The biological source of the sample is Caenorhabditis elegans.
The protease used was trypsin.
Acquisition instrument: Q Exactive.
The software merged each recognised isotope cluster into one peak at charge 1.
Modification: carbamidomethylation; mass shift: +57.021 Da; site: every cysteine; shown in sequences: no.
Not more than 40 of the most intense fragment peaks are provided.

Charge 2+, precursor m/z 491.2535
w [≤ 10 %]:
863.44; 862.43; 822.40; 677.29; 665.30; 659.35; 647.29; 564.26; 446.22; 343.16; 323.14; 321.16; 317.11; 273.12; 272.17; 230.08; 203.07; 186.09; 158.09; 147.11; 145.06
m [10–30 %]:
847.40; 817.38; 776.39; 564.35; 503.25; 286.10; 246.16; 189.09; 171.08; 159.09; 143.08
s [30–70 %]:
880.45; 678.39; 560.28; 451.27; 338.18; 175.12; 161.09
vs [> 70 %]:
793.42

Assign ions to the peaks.
- 175.12: y1
- 338.18: y2
- 451.27: y3
- 564.35: y4
- 678.39: y5
- 793.42: y6
- 880.45: y7
- 189.09: b2
- 158.09: y1-NH3
- 321.16: y2-NH3
- 776.39: y6-NH3
- 862.43: y7-H2O
- 171.08: b2-H2O
- 286.10: b3-H2O
- 161.09: a2
- 203.07: SD internal
- 230.08: DN internal
- 317.11: SDN internal
- 343.16: DNL internal

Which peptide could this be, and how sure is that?
TSDNLLYR (prob. 99%)

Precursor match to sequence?
The error is -0.3 ppm relative to the theoretical m/z of 491.2536.

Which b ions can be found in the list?
b2.

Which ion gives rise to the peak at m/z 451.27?
The annotation at m/z 451.27 is y3, which stands for the last 3 residues (LYR), charge 1+.

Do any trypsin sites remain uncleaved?
Count: 0.